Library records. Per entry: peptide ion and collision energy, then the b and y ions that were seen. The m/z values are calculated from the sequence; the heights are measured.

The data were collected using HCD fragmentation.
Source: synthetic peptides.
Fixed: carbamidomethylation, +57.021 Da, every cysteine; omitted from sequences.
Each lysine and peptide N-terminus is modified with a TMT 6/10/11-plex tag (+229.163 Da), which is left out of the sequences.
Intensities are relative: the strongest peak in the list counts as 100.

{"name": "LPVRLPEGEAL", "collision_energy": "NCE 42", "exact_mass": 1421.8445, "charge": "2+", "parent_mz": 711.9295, "productMz": [343.254,1080.605,610.864,615.298,132.102,203.139,539.375,517.832,546.342,646.382,440.307,695.477,728.383,1220.720,884.484,404.784,453.310,983.552,389.203,1091.677], "ab": [100,71,23,22,17,17,15,13,7,6,5,5,5,4,3,2,2,2,1,1], "ion": ["b1","y10","b9^2","y6","y1","y2","b3","b7^2","b8^2","b10^2","b2","b4","y7","b9","y8","b5^2","b6^2","y9","y4","b8"]}

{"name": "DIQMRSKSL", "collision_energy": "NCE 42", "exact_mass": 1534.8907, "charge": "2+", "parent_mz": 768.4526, "productMz": [345.197,596.358,586.340,458.281,539.816,663.424,1191.708,717.380,1078.624,576.392,702.905,873.481,960.513,437.244,475.786,659.389,819.525,950.565], "ab": [100,54,45,32,28,26,26,18,13,11,10,9,9,4,4,4,3,3], "ion": ["b1","y8^2","b3","b2","y7^2","y4","y8","b4","y7","y3","b8^2","b5","b6","b5^2","y6^2","b7^2","y5","y6"]}

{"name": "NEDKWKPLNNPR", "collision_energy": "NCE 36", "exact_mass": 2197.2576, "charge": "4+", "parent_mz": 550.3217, "productMz": [496.964,710.394,537.668,588.283,643.038,605.024,675.389,175.119,272.172,529.315,473.274,627.369,567.010,576.010,534.330,344.213,566.314,613.342,619.025,744.943,386.215,500.258], "ab": [100,100,96,88,88,71,67,62,42,38,29,25,21,21,17,12,12,12,12,12,8,8], "ion": ["b6^3","y6","y9^3","b3","b10^3","b9^3","b11^3","y1","y2","b7^3","b4^2","y8^2","b8^3","y10^3","y7^2","b1","b5^2","y5","y11^3","b6^2","y3","y4"]}

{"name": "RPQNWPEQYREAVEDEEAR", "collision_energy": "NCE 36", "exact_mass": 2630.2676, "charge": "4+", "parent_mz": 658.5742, "productMz": [710.018,860.892,246.156,796.047,753.033,504.241,175.119,569.304,748.311,633.333,747.845,456.256,671.676,918.416,363.216,812.366,953.932,847.379,1047.459,528.946,1064.524,375.199,619.268,819.726,571.960,1129.045,628.662,714.865,595.639,725.426,1123.509,574.264,1010.953,193.639,386.271,683.815,911.505,1193.567,483.324,504.782,857.437,942.489,1007.011,306.195,792.915,1137.600,611.383], "ab": [100,91,82,75,48,41,39,33,32,28,24,17,17,16,15,15,14,13,13,12,12,11,11,10,9,9,8,7,6,6,6,5,5,4,4,4,4,4,3,3,3,3,3,2,2,2,1], "ion": ["b15^3","y14^2","y2","b17^3","b16^3","y4","y1","b7^2","y6","b8^2","y12^2","b5^2","b14^3","y8","b4^2","y13^2","y15^2","y7","y9","b10^3","b15^2","y3","y5","b18^3","b11^3","b16^2","b13^3","b9^2","b12^3","b4","y18^2","y14^3","y16^2","b1^2","b1","y11^2","b5","b17^2","b2","b6^2","b11^2","b13^2","b14^2","b3^2","b10^2","b7","b3"]}

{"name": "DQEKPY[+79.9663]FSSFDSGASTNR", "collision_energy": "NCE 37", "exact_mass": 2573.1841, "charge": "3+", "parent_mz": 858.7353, "productMz": [692.332,480.282,345.197,175.119,602.298,941.937,473.256,807.359,1615.642,1128.492,1041.460,650.323,954.428,723.857,959.556,477.242,605.300,1200.543,289.162,986.954,1275.560,528.808,767.373,810.889,1013.964,548.279,1049.482], "ab": [100,90,70,67,31,24,22,20,17,16,15,13,13,11,11,9,9,9,8,8,7,5,5,5,5,4,3], "ion": ["y7","b4^2","b1","y1","b3","b11^2","b2","y8","y14","y11","y10","b6^2","y9","b7^2","b4","y4","y6","b17^2","y2","y15^2","y12","b5^2","b8^2","b9^2","b13^2","y5","b14^2"]}

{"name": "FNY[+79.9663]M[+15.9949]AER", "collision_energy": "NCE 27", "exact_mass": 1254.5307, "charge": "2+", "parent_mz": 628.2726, "productMz": [175.119,1081.426,377.239,304.162,952.384,879.307,375.199,881.347,734.311,491.282], "ab": [100,39,22,18,18,12,9,9,8,6], "ion": ["y1","b6","b1","y2","b5","y6","y3","b4","b3","b2"]}

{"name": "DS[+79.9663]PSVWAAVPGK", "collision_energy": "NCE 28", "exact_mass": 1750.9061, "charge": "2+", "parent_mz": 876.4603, "productMz": [530.350,512.195,1240.725,345.197,629.418,957.572,1222.571,771.493,376.276,700.456,1123.502,981.428,1052.465,795.349,1056.640,433.297,1407.724], "ab": [100,24,21,19,13,13,12,11,10,10,6,4,4,3,3,2,2], "ion": ["y3","b2","y10","b1","y4","y7","b9","y6","y1","y5","b8","b6","b7","b5","y8","y2","y11"]}

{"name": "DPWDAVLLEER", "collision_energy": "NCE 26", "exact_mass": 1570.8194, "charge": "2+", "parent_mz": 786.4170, "productMz": [345.197,1227.637,829.478,743.356,304.162,1268.672,175.119,1397.715,913.462,1026.546,1139.630,614.322,659.372,814.393,944.505,433.204,546.288,758.441,1130.584], "ab": [100,84,75,70,36,25,18,14,11,10,9,5,5,3,3,2,2,2,2], "ion": ["b1","y10","y7","b4","y2","b9","y1","b10","b6","b7","b8","y10^2","y5","b5","y8","y3","y4","y6","y9"]}

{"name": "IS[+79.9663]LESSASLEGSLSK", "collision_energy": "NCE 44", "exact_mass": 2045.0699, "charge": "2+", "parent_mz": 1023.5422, "productMz": [376.276,343.254,463.308,720.445,849.488,576.392,663.424,1120.641,962.572,1049.604], "ab": [100,82,66,40,23,20,17,15,10,10], "ion": ["y1","b1","y2","y5","y6","y3","y4","y9","y7","y8"]}

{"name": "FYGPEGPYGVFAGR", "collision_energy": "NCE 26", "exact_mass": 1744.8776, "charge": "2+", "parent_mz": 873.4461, "productMz": [923.473,377.239,823.419,540.302,1206.590,597.323,1369.654,1296.646,1149.569,175.119,866.452,880.440,303.178,1197.578,1443.715], "ab": [100,90,85,76,67,57,55,35,29,22,22,22,9,9,8], "ion": ["y9","b1","b5","b2","y12","b3","y13","b10","y11","y1","y8","b6","y3","b9","b11"]}